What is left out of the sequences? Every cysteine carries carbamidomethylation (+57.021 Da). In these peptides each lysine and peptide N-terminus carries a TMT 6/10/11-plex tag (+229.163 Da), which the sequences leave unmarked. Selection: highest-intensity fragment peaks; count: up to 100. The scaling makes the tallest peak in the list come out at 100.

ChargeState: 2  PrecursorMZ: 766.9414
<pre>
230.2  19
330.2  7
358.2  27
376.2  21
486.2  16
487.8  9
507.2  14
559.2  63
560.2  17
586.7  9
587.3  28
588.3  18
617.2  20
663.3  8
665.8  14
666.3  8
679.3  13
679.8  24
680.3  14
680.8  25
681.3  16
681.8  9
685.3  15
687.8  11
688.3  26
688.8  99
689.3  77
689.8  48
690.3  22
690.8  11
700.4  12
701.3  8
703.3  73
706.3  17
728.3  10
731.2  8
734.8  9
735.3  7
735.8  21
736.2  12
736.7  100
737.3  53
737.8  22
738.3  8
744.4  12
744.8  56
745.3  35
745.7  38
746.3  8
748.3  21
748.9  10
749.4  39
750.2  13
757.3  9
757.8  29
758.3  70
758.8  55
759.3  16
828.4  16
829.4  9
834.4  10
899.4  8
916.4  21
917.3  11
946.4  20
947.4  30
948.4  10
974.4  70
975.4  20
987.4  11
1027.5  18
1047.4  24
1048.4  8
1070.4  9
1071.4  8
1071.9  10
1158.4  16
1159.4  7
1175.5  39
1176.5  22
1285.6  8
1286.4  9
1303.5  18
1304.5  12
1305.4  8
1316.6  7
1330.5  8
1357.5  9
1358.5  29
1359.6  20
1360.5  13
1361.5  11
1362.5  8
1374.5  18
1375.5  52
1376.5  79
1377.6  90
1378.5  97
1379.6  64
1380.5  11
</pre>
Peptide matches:
* QQMKPTWR	secure
Modifications: only the fixed ones
Chemical formula: C63[13C]8H115N17[15N]2O16S
Mass error: -1.1 ppm
Share of listed intensity explained: 21%
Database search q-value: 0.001
Measured neutral mass: 1531.868 Da
Order not fixed by the main ion series: P5-W7
Ions assigned: [(974.4, "b4"), (559.2, "y4"), (758.8, "prec-NH3 2+"), (1175.5, "y7"), (1358.5, "b7"), (757.8, "prec-H2O 2+"), (358.2, "b1"), (1047.4, "y6"), (1176.5, "y7 isotope"), (916.4, "y5"), (1359.6, "b7 isotope"), (617.2, "b3"), (975.4, "b4 isotope"), (560.2, "y4 isotope"), (486.2, "b2"), (917.3, "y5 isotope"), (1048.4, "y6 isotope"), (899.4, "y5-NH3"), (330.2, "a1")]

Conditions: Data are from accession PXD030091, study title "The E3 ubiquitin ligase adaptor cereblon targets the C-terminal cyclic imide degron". Organisms in this study: Homo sapiens and Bos taurus. Experimental condition: strain: MM.1S; material: cells. Enzymatic digestion was performed using trypsin. Recorded with CID fragmentation (instrument: Orbitrap Fusion Lumos). MS2 resolution: low (0.5 m/z tolerance).